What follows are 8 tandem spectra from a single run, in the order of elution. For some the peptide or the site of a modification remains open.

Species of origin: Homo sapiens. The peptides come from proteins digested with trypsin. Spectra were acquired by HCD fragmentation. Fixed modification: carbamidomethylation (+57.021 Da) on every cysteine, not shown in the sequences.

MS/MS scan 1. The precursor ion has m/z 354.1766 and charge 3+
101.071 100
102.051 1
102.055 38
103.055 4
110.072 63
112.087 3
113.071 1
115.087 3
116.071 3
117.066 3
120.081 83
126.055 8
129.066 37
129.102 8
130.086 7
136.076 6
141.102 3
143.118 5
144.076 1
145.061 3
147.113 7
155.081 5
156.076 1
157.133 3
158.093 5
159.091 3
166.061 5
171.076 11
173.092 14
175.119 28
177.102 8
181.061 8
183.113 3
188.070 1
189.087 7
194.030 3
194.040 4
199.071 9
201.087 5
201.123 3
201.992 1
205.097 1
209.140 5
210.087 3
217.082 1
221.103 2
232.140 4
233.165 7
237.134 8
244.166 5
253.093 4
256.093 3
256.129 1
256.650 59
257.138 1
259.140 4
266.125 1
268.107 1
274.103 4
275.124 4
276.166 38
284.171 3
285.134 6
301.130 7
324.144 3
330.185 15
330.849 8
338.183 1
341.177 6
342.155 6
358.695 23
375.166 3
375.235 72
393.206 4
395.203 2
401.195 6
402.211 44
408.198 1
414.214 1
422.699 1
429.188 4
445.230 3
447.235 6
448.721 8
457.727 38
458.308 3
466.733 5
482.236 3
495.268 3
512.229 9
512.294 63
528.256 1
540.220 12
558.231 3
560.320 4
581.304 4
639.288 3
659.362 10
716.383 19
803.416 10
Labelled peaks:
175.119	y1+ +R
276.166	y2+ +T
375.235	y3+ +V
512.294	y4+ +H
256.650	y4++
659.362	y5+ +F
330.185	y5++
716.383	y6+ +G
358.695	y6++
803.416	y7+ +S
402.211	y7++
466.733	y8++ +E
129.066	b2+ +GA
158.093	y1-NH3+
259.140	y2-NH3+
495.268	y4-NH3+
393.206	y7-H2O++
457.727	y8-H2O++
101.071	a2+
117.066	internal SG-CO
145.061	internal SG
173.092	internal AE-CO
177.102	internal GF-CO
183.113	internal VT-H2O
189.087	internal ES-CO
199.071	internal ES-H2O
201.087	internal AE
201.123	internal VT
205.097	internal GF
209.140	internal HV-CO
217.082	internal ES
237.134	internal HV
256.093	internal ESG-H2O
257.138	internal FH-CO
274.103	internal ESG
285.134	internal FH
338.183	internal HVT
342.155	internal GFH
429.188	internal SGFH
102.055	E immonium
110.072	H immonium
112.087	R-NH3 immonium
120.081	F immonium
Potential peptides:
1) GAESGFHVTR (confidence 99%)
Modified residues: none
Error: -1.7 ppm
Cleavages seen: 8 of 9
Protein: Protocadherin-18 (PCDH18, Q9HCL0)

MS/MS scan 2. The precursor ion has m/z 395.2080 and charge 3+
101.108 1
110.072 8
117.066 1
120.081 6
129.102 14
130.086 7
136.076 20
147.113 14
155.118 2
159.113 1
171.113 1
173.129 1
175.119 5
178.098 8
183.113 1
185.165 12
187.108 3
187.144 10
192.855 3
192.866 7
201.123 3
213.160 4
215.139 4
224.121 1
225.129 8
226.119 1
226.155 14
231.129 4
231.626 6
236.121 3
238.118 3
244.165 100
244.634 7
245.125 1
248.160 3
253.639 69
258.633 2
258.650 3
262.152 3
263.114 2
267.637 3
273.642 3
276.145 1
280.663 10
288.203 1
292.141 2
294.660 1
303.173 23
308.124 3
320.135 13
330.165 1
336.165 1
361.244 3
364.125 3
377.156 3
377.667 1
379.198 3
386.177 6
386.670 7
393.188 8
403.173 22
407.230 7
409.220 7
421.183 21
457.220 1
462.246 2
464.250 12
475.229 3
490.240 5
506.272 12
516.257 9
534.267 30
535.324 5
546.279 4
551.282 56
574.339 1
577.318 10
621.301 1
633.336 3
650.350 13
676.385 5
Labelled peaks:
147.113	y1+ +K
244.165	y2+ +P
407.230	y3+ +Y
464.250	y4+ +G
551.282	y5+ +S
276.145	y5++
650.350	y6+ +V
129.102	y1-H2O+
130.086	y1-NH3+
226.155	y2-H2O+
308.124	internal SGY
101.108	K immonium
136.076	Y immonium
Potential peptides:
1) [+42.0106]-GGYTLVSGYPK (confidence 90%)
Modified residues: acetylation on the N-terminus
Error: +8.5 ppm
Cleavages seen: 6 of 10
Protein: Hemopexin (HPX, P02790)

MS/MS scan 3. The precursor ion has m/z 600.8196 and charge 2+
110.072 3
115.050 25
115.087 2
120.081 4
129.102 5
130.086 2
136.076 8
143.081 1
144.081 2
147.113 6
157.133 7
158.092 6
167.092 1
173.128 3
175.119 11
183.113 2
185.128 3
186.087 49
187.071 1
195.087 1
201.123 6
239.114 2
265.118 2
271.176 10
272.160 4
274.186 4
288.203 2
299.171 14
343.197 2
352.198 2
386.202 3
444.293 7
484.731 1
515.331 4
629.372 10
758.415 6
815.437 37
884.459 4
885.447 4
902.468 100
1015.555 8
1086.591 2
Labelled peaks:
175.119	y1+ +R
274.186	y2+ +V
444.293	y4+ +GL
515.331	y5+ +A
629.372	y6+ +N
758.415	y7+ +E
815.437	y8+ +G
902.468	y9+ +S
1015.555	y10+ +I
1086.591	y11+ +A
115.050	b1+ +[+43.0058]-A
186.087	b2+ +A
299.171	b3+ +I
386.202	b4+ +S
884.459	y9-H2O+
885.447	y9-NH3+
158.092	a2+
271.176	a3+
157.133	internal AI-CO
173.128	internal IS-CO
183.113	internal IS-H2O
185.128	internal AI
187.071	internal GE
201.123	internal IS
272.160	internal AIS
Potential peptides:
1) [+43.0058]-AAISGENAGLVR (confidence 99%)
Modified residues: carbamylation on the N-terminus
Error: -1.0 ppm
Cleavages seen: 10 of 11
Protein: Inter-alpha-trypsin inhibitor heavy chain H1 (ITIH1, P19827)

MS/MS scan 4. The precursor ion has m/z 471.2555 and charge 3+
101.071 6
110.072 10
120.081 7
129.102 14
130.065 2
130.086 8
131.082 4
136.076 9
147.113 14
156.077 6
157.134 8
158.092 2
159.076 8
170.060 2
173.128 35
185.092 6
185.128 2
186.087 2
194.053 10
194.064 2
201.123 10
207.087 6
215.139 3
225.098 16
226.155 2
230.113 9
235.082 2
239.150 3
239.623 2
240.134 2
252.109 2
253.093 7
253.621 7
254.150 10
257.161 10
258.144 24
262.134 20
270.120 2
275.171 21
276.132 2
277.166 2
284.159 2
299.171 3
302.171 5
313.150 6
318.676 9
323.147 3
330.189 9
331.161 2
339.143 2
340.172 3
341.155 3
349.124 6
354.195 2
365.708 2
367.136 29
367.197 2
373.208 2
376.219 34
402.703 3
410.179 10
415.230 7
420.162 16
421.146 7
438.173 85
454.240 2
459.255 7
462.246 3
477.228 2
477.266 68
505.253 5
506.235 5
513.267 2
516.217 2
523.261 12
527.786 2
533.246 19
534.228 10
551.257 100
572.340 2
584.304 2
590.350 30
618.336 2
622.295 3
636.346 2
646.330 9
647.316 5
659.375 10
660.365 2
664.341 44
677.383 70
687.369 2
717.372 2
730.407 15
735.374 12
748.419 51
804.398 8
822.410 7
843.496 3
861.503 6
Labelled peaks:
147.113	y1+ +K
275.171	y2+ +Q
376.219	y3+ +T
477.266	y4+ +T
590.350	y5+ +L
677.383	y6+ +S
748.419	y7+ +A
861.503	y8+ +L
253.093	b2+ +N[+0.9840]H
367.136	b3+ +N
438.173	b4+ +A
551.257	b5+ +L
276.132	b5++
664.341	b6+ +L
735.374	b7+ +A
822.410	b8+ +S
129.102	y1-H2O+
130.086	y1-NH3+
257.161	y2-H2O+
258.144	y2-NH3+
459.255	y4-H2O+
572.340	y5-H2O+
659.375	y6-H2O+
330.189	y6-H2O++
730.407	y7-H2O+
365.708	y7-H2O++
843.496	y8-H2O+
235.082	b2-H2O+
349.124	b3-H2O+
420.162	b4-H2O+
421.146	b4-NH3+
533.246	b5-H2O+
534.228	b5-NH3+
646.330	b6-H2O+
647.316	b6-NH3+
717.372	b7-H2O+
804.398	b8-H2O+
402.703	b8-H2O++
225.098	a2+
339.143	a3+
410.179	a4+
523.261	a5+
636.346	a6+
131.082	internal AS-CO
157.134	internal AL-CO
158.092	internal NA-CO
159.076	internal AS
173.128	internal SL-CO
185.128	internal AL
186.087	internal NA
201.123	internal SL
215.139	internal LT
230.113	internal TQ
252.109	internal HN
284.159	internal SLT-H2O
299.171	internal NAL
302.171	internal SLT
313.150	internal TTQ-H2O
323.147	internal HNA
331.161	internal TTQ
373.208	internal ASLT
101.071	Q immonium
110.072	H immonium
Potential peptides:
1) N[+0.9840]HNALLASLTTQK (confidence 55%)
2) NHN[+0.9840]ALLASLTTQK (confidence 45%)
The doubt is over which residue is modified.
Protein: Attractin (ATRN, O75882)

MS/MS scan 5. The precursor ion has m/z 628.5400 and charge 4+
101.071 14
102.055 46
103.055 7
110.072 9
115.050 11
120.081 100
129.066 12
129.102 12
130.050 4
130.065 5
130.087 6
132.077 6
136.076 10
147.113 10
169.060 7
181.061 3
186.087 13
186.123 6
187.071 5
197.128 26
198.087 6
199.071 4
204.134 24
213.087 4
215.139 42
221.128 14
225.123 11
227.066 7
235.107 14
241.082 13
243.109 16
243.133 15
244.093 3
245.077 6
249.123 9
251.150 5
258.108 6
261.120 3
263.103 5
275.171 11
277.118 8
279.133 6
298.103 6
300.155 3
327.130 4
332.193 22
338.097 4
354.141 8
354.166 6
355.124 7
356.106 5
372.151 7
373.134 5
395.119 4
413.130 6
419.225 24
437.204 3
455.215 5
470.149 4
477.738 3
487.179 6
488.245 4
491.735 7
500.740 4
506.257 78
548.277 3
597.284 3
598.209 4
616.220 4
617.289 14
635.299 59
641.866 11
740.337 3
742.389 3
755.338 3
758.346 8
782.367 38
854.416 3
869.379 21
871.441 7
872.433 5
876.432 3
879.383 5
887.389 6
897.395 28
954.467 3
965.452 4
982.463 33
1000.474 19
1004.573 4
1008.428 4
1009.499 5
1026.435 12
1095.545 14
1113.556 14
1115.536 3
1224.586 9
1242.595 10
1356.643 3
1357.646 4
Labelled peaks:
147.113	y1+ +K
204.134	y2+ +G
275.171	y3+ +A
332.193	y4+ +G
419.225	y5+ +S
506.257	y6+ +S
635.299	y7+ +E
782.367	y8+ +F
897.395	y9+ +D
1026.435	y10+ +E
243.133	b2+ +EI
887.389	b7+
1000.474	b8+ +L
500.740	b8++
1113.556	b9+ +L
1242.595	b10+ +E
1356.643	b12+ +GG
129.102	y1-H2O+
130.087	y1-NH3+
186.123	y2-H2O+
488.245	y6-H2O+
617.289	y7-H2O+
879.383	y9-H2O+
1008.428	y10-H2O+
225.123	b2-H2O+
354.166	b3-H2O+
455.215	b4-H2O+
755.338	b6-H2O+
869.379	b7-H2O+
982.463	b8-H2O+
491.735	b8-H2O++
1095.545	b9-H2O+
548.277	b9-H2O++
1224.586	b10-H2O+
102.055	a1+
215.139	a2+
115.050	internal GG
129.066	internal GA
169.060	internal EG-H2O
186.087	internal GQ
187.071	internal EG
227.066	internal ED-H2O
235.107	internal DF-CO
243.109	internal GGQ
244.093	internal EGG
245.077	internal ED
249.123	internal FE-CO
258.108	internal QE
263.103	internal DF
277.118	internal FE
300.155	internal LEG
355.124	internal QED-H2O
372.151	internal EGGQ
373.134	internal QED
101.071	Q immonium
110.072	H immonium
120.081	F immonium
136.076	Y immonium
1357.646	b12+ iso1
Potential peptides:
1) EIETYHNLLEGGQEDFESSGAGK picked at isotope +1 (confidence 90%)
Modified residues: none
Cleavages seen: 16 of 22
Protein: Keratin, type I cytoskeletal 9 (KRT9, P35527)

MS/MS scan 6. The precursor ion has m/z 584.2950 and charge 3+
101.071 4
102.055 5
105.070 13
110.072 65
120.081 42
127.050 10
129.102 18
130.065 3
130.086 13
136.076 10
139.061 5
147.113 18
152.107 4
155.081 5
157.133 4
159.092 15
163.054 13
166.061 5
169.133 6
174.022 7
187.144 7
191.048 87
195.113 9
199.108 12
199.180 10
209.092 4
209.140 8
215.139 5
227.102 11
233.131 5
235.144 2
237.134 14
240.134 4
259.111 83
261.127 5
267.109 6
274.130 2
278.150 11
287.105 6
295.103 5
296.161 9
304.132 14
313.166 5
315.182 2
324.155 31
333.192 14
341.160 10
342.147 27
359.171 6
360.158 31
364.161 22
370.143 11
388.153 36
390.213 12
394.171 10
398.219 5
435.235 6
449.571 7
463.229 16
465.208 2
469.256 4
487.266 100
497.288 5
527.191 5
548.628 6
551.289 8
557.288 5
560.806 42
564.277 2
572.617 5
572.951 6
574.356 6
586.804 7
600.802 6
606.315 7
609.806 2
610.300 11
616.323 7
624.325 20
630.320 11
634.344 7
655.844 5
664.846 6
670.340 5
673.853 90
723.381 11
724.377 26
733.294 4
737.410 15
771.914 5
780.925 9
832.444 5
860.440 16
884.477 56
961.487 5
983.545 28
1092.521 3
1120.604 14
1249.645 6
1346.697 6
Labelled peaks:
147.113	y1+ +K
333.192	y2+ +W
390.213	y3+ +G
487.266	y4+ +P
624.325	y5+ +H
737.410	y6+ +I
884.477	y7+ +F
983.545	y8+ +V
1120.604	y9+ +H
560.806	y9++
1249.645	y10+ +E
1346.697	y11+ +P
673.853	y11++
449.571	y11+++
724.377	y12++ +T
780.925	y13++ +L
191.048	b1+ +[+43.0058]-M[+15.9949]
304.132	b2+ +L
564.277	b9++
129.102	y1-H2O+
130.086	y1-NH3+
315.182	y2-H2O+
469.256	y4-H2O+
616.323	y10-H2O++
664.846	y11-H2O++
771.914	y13-H2O++
240.134	b2-CH4SO+
163.054	a1+
155.081	internal PG
187.144	internal LT-CO
199.108	internal TP
209.092	internal PE-H2O
209.140	internal HV-CO
215.139	internal LT
227.102	internal PE
237.134	internal HV
267.109	internal EH
341.160	internal PGW
364.161	internal PEH
398.219	internal FIH
463.229	internal PEHV
465.208	internal TPEH
497.288	internal HVFI
610.300	internal PEHVF
723.381	internal PEHVFI
102.055	E immonium
110.072	H immonium
120.081	F immonium
159.092	W immonium
Potential peptides:
1) [+43.0058]-M[+15.9949]LTPEHVFIHPGWK (confidence 99%)
Modified residues: carbamylation on the N-terminus and oxidation on M1
Error: -1.7 ppm
Cleavages seen: 13 of 13
Protein: Complement C1s subcomponent (C1S, P09871)

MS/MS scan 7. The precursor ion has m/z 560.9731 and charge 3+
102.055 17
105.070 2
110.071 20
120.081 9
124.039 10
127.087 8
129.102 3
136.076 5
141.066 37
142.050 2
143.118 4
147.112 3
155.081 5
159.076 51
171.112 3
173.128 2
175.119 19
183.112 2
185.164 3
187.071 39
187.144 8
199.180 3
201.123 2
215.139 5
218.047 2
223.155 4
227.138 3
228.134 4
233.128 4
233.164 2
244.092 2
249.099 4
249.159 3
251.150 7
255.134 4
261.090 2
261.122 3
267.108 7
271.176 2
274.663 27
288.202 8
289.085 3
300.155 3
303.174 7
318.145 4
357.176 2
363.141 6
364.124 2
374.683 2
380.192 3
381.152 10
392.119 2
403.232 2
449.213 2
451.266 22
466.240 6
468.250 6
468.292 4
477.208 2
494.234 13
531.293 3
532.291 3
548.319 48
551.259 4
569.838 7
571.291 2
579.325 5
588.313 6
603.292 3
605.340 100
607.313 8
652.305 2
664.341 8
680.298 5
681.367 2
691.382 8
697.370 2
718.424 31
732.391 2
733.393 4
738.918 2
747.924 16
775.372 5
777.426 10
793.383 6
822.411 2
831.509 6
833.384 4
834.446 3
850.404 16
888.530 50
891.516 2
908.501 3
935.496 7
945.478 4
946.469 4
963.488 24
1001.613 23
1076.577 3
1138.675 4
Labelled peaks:
175.119	y1+ +R
288.202	y2+ +I
451.266	y3+ +Y
548.319	y4+ +P
274.663	y4++
605.340	y5+ +G
303.174	y5++
718.424	y6+ +L
831.509	y7+ +L
888.530	y8+ +G
1001.613	y9+ +L
1138.675	y10+ +H
569.838	y10++
691.382	y12++ +NE
747.924	y13++ +L
187.071	b2+ +GE
300.155	b3+ +L
680.298	b6+ +NEH
793.383	b7+ +L
850.404	b8+ +G
963.488	b9+ +L
1076.577	b10+ +L
271.176	y2-NH3+
531.293	y4-NH3+
588.313	y5-NH3+
738.918	y13-H2O++
775.372	b7-H2O+
833.384	b8-NH3+
945.478	b9-H2O+
946.469	b9-NH3+
607.313	b12-NH3++
159.076	a2+
652.305	a6+
822.411	a8+
935.496	a9+
127.087	internal GP-CO
143.118	internal LG-CO
155.081	internal GP
171.112	internal LG
223.155	internal HL-CO
228.134	internal LN
233.128	internal PY-CO
244.092	internal NE
249.099	internal EH-H2O
251.150	internal HL
261.122	internal PY
267.108	internal EH
318.145	internal GPY
357.176	internal ELN
363.141	internal NEH-H2O
380.192	internal EHL
381.152	internal NEH
494.234	internal LNEH
102.055	E immonium
110.071	H immonium
136.076	Y immonium
Potential peptides:
1) GELNEHLGLLGPYIR (confidence 99%)
Modified residues: none
Error: -1.2 ppm
Cleavages seen: 12 of 14
Protein: Coagulation factor VIII (F8, P00451)

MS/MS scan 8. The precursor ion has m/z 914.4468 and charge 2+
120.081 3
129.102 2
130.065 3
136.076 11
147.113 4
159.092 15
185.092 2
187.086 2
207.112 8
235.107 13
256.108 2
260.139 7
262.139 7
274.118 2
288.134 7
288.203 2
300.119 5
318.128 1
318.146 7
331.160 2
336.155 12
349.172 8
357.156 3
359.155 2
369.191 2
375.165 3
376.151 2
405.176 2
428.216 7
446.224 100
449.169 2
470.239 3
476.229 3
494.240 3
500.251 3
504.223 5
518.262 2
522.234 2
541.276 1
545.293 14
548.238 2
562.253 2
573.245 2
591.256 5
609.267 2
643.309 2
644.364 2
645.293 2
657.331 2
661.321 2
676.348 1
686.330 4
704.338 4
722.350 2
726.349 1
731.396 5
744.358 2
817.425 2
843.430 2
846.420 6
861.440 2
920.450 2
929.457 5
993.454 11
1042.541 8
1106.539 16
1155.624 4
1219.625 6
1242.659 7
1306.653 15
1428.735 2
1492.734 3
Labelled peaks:
147.113	y1+ +K
262.139	y2+ +D
349.172	y3+ +S
446.224	y4+ +P
545.293	y5+ +V
644.364	y6+ +V
731.396	y7+ +S
846.420	y8+ +D
993.454	y9+ +M[+15.9949]
1106.539	y10+ +I
1219.625	y11+ +I
1306.653	y12+ +S
1492.734	y13+ +W
235.107	b2+ +YA
336.155	b3+ +T
522.234	b4+ +W
609.267	b5+ +S
722.350	b6+ +I
129.102	y1-H2O+
331.160	y3-H2O+
428.216	y4-H2O+
929.457	y9-CH4SO+
1042.541	y10-CH4SO+
1155.624	y11-CH4SO+
1242.659	y12-CH4SO+
1428.735	y13-CH4SO+
318.146	b3-H2O+
504.223	b4-H2O+
591.256	b5-H2O+
704.338	b6-H2O+
817.425	b7-H2O+
207.112	a2+
494.240	a4+
185.092	internal PS
256.108	internal WS-H2O
260.139	internal TW-CO
274.118	internal WS
288.134	internal TW
300.119	internal PSD
357.156	internal TWS-H2O
375.165	internal TWS
376.151	internal IM[+15.9949]D
449.169	internal M[+15.9949]DSV
136.076	Y immonium
159.092	W immonium
Potential peptides:
1) YATWSIIM[+15.9949]DSVVPSDK (confidence 99%)
Modified residues: oxidation on M8
Error: +1.6 ppm
Cleavages seen: 14 of 15
Protein: Fibroblast growth factor receptor 1 (FGFR1, P11362)